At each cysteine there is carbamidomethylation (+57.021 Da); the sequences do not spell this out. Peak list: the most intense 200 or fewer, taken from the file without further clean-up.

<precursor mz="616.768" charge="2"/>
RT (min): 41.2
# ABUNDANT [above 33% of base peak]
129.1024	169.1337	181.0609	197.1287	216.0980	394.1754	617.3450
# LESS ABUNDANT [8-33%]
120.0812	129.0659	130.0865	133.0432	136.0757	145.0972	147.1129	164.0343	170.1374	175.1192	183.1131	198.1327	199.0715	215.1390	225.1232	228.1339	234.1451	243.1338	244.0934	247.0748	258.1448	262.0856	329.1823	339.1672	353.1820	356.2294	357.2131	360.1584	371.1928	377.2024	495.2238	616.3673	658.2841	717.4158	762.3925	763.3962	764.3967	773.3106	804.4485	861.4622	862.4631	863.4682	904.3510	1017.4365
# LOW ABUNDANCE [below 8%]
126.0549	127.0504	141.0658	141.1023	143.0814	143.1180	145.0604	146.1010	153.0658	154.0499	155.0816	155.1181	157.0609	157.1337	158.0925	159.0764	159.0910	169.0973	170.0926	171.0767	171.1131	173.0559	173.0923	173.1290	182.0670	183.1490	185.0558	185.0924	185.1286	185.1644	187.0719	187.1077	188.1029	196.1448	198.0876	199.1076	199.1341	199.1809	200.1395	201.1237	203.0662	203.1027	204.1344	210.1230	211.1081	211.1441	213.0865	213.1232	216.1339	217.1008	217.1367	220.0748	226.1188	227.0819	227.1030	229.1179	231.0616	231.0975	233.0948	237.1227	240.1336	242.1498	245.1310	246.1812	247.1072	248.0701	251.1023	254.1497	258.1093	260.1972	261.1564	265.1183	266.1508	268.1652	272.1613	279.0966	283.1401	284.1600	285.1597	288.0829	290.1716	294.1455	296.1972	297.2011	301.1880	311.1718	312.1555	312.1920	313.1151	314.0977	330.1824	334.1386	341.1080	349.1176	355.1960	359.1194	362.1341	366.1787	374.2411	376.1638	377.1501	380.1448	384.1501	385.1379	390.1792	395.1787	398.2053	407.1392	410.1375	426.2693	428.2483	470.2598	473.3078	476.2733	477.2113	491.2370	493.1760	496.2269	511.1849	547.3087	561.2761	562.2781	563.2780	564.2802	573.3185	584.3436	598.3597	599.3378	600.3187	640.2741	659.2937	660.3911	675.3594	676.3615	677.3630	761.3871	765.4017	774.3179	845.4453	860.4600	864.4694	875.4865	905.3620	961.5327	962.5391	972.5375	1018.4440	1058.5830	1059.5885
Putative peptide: SQLMDYTCSK
Match confidence: confident
Formula: C50H81N13O19S2
Monoisotopic mass: 1231.5213 Da
Explained intensity: 31%
Cleavages seen: 8 of 9
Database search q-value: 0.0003
Observed mass: 1231.521 Da
Peak identities: y1-H2O 129.1024, y1-NH3 130.0865, imm(C(cam)) 133.0432, imm(Y) 136.0757, y1 147.1129, a2 188.1029, b2-H2O 198.0876, b2-NH3 199.0715, b2 216.0980, y2-H2O 216.1339, b2 isotope 217.1008, y2 234.1451, a3 301.1880, b3-H2O 311.1718, b3-NH3 312.1555, b3 329.1823, b3 isotope 330.1824, internal TCS 349.1176, internal LMD 360.1584, internal DYT-H2O 362.1341, y3-H2O 376.1638, y3-NH3 377.1501, internal DYT 380.1448, y3 394.1754, y3 isotope 395.1787, internal MDY 410.1375, y4-H2O 477.2113, y4 495.2238, y4 isotope 496.2269, internal MDYT 511.1849, y5-H2O 640.2741, y5 658.2841, y6 773.3106, y6 isotope 774.3179, y7 904.3510, y7 isotope 905.3620, y8 1017.4365, y8 isotope 1018.4440

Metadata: Digestion was done with trypsin. Acquired on Q Exactive with HCD.